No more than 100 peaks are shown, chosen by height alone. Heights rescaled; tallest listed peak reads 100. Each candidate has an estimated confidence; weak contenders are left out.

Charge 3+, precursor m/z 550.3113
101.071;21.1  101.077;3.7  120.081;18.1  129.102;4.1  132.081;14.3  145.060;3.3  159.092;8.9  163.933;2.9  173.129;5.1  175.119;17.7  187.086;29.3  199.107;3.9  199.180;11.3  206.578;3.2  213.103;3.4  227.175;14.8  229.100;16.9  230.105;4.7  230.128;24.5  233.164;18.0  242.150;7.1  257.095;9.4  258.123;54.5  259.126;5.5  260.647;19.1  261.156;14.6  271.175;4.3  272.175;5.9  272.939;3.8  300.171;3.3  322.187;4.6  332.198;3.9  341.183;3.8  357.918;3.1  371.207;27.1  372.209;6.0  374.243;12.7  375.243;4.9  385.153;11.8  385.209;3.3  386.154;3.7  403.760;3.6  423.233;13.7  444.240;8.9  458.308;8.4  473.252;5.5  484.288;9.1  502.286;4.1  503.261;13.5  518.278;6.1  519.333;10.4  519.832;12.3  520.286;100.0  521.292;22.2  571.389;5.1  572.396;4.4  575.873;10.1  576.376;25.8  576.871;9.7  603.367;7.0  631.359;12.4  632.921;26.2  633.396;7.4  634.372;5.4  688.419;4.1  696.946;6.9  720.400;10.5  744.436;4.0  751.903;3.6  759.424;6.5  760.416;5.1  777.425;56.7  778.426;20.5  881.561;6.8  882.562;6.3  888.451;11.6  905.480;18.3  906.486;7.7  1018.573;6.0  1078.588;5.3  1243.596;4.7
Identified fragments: 175.119 y(1), 322.187 y(2), 423.233 y(3), 520.286 y(4), 260.647 y(4)(2+), 720.400 y(6), 777.425 y(7), 905.480 y(8), 1018.573 y(9), 258.123 b(2), 371.207 b(3), 484.288 b(4), 631.359 b(5), 744.436 b(6), 503.261 y(4)-NH3, 888.451 y(8)-NH3, 444.240 y(8)-H2O(2+), 230.128 a(2), 603.367 a(5), 145.060 internal-GS, 199.107 internal-PT, 199.180 internal-LL-CO, 227.175 internal-LL, 242.150 internal-LQ, 272.175 internal-WL-CO, 300.171 internal-WL, 374.243 internal-LLF, 101.071 imm Q, 120.081 imm F, 159.092 imm W, 259.126 b(2) iso1, 372.209 b(3) iso1, 375.243 internal-LLF iso1, 521.292 y(4) iso1, 778.426 y(7) iso1, 906.486 y(8) iso1
Putative peptide: AWLLFLQGSLPTFR
ID confidence: very high, 99%
Other contenders: -
PTMs: none
Explained intensity: 62%
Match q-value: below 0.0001
From protein: Platelet glycoprotein Ib alpha chain (Gp1ba, O35930)
Residues: 675-688
Protein's organism: Mus musculus
Order taken from the database: A1-W2, S9-L10

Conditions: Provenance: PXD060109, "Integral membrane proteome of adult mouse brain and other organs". Origin (species): Mus musculus. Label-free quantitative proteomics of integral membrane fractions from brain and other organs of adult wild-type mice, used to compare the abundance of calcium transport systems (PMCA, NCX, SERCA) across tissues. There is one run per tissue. Experimental condition: genotype: wild type; material: spleen; extract: integral membrane fraction (carbonate-extracted); time: adult. The sample was digested using trypsin.